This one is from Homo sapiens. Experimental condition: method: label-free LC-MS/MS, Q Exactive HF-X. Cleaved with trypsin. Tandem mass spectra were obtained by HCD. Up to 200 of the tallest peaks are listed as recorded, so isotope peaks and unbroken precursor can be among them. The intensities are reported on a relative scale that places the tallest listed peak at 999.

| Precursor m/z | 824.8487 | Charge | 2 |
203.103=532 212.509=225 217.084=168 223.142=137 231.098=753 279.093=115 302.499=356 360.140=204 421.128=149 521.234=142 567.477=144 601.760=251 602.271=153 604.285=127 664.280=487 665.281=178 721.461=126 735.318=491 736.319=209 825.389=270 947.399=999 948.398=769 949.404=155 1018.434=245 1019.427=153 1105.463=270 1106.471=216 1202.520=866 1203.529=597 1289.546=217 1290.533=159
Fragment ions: 664.28 is y5, 735.32 is y6, 947.40 is y8, 1018.43 is y9, 1105.46 is y10, 1202.52 is y11, 601.76 is y11^2+, 1289.55 is y12, 231.10 is b2, 360.14 is b3, 203.10 is a2, 217.08 is ES internal, 665.28 is y5 M+1, 736.32 is y6 M+1, 948.40 is y8 M+1, 949.40 is y8 M+2, 1106.47 is y10 M+1, 1203.53 is y11 M+1
Likeliest peptide: TEESPSAPDAPTC[Cysteinyl]PK, probability 85% / anything else, probability 15%
PTMs: cysteinylation on C13; Molecular formula: C66H105N17O28S2; Error: +4.4 ppm; Cleavages seen: 8 of 14; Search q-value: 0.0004; Protein: Procollagen C-endopeptidase enhancer 1 (PCOLCE, Q15113); Position in protein: 306-320; Residues the ladder does not order: T1-E2, P8-D9, P11-K15